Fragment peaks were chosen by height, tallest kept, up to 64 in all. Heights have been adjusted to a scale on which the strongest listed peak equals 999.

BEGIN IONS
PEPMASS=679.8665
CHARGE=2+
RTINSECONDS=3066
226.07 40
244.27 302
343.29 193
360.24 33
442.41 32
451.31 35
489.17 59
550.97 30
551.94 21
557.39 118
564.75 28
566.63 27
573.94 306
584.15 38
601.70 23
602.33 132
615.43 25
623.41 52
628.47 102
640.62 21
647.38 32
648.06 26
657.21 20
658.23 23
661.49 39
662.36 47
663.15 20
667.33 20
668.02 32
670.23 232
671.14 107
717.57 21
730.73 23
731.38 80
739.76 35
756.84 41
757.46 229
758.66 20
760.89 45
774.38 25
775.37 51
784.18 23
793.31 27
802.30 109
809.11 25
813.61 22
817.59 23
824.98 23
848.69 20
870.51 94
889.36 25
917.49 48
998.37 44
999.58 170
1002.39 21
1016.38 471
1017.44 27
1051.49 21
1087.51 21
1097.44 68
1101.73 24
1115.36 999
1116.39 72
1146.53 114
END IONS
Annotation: y2 244.27, y3 343.29, y4 442.41, y5 557.39, y6 628.47, y7 757.46, y8 870.51, y9 999.58, y10 1146.53, y10²⁺ 573.94, y11²⁺ 623.41, b3 360.24, b4 489.17, b5 602.33, b6 731.38, b7 802.30, b8 917.49, b9 1016.38, a7 774.38, b9 13C 1017.44
Leading candidate: IVM[Oxidation]ELEADVVPK
Estimated confidence: firm
Explained intensity: 51%
Observed mass: 1357.718 Da
Order not shown by the fragments: P11-K12

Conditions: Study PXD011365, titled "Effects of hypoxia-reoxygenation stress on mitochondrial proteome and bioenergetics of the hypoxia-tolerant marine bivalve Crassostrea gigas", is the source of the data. The sample was sourced from Magallana gigas. Recorded for this sample: material: gill mitochondria. enzyme=trypsin. Ions fragmented via CID. The fragment scans are low resolution (about ±0.5 m/z).